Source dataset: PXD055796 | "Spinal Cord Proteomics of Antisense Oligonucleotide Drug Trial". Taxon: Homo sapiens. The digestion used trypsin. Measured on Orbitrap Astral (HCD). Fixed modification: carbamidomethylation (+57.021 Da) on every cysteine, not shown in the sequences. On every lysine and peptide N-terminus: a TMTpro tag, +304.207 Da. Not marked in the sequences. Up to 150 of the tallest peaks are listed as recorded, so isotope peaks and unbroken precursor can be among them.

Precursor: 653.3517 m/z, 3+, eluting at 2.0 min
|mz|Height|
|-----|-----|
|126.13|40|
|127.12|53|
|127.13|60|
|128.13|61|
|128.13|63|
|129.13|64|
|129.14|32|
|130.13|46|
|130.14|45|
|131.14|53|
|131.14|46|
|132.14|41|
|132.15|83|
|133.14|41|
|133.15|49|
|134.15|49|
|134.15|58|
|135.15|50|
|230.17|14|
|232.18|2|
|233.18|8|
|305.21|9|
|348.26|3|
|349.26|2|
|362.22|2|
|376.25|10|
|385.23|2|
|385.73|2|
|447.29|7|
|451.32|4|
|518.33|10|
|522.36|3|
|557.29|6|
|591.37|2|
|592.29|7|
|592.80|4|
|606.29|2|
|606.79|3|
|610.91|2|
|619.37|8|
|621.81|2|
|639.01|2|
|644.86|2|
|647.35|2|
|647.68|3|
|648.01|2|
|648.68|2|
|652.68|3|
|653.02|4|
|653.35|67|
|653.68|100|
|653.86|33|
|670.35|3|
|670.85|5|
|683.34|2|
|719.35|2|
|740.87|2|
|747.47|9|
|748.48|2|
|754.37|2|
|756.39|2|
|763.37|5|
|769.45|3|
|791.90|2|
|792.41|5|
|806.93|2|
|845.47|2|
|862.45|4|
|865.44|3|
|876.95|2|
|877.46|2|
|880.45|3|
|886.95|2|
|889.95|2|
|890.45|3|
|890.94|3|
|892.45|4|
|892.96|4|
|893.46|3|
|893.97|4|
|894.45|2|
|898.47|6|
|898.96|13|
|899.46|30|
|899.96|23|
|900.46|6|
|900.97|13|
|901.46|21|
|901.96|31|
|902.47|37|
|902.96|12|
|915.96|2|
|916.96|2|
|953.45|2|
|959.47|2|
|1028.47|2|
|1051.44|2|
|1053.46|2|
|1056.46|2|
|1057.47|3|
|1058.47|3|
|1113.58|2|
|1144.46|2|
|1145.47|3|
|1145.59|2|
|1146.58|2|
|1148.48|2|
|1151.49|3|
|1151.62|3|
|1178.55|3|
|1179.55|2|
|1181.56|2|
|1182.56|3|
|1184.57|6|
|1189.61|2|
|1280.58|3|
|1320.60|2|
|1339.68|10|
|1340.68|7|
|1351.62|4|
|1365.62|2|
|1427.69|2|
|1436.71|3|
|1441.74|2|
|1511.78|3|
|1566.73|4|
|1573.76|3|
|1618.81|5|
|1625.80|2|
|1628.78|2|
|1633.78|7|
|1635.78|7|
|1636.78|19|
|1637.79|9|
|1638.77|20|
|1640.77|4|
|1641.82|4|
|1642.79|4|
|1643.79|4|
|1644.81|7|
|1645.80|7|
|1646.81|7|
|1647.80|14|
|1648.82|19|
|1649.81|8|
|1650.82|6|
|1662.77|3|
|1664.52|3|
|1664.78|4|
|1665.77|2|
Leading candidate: no peptide assigned
Neutral mass: 1957.033 Da